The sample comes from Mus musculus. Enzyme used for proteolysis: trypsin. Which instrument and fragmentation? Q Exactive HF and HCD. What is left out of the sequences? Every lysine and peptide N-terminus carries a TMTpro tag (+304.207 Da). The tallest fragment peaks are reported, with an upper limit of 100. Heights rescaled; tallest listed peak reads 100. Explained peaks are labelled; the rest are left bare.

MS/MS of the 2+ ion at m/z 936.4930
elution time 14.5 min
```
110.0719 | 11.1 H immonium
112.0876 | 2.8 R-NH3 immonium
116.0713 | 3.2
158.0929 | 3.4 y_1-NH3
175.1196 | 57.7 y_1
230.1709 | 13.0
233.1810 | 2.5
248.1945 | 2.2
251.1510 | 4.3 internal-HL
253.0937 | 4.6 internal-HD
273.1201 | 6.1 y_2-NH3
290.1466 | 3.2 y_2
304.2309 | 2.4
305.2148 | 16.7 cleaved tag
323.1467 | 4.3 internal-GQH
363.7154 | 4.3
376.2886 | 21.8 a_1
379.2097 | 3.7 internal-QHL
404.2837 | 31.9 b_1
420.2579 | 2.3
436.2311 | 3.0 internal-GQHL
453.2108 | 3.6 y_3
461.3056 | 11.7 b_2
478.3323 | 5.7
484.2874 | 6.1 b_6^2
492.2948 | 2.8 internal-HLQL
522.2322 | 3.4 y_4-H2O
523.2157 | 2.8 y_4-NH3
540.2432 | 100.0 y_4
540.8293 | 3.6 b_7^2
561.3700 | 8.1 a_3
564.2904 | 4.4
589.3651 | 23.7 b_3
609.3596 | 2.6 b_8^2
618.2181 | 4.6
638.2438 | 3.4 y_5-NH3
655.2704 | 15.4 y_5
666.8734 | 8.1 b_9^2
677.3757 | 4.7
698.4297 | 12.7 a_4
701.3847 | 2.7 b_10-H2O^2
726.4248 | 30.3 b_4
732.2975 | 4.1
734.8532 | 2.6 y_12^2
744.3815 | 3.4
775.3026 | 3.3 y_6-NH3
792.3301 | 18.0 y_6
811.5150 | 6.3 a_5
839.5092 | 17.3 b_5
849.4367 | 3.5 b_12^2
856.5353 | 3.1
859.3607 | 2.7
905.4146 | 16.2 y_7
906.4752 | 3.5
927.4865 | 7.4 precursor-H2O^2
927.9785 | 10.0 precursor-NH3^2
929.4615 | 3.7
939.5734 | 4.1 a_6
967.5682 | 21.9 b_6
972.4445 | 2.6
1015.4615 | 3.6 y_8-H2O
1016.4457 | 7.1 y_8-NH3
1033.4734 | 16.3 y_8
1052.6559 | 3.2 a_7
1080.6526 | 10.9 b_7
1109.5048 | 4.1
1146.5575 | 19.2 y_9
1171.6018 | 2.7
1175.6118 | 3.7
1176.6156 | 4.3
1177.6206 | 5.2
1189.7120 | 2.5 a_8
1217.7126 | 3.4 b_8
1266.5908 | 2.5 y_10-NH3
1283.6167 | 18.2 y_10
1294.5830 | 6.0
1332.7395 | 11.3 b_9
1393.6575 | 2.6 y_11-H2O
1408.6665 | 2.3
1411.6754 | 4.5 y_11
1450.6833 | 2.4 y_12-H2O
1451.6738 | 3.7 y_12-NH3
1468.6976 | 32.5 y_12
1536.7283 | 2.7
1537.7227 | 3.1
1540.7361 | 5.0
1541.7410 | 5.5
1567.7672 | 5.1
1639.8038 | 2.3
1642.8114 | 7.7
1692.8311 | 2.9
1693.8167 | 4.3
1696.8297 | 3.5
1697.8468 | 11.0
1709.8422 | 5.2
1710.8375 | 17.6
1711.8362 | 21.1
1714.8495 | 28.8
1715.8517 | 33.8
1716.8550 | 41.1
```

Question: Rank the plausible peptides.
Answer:
1. VGQHLQLHDSYDR, probability 99%

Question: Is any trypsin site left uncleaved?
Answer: Zero.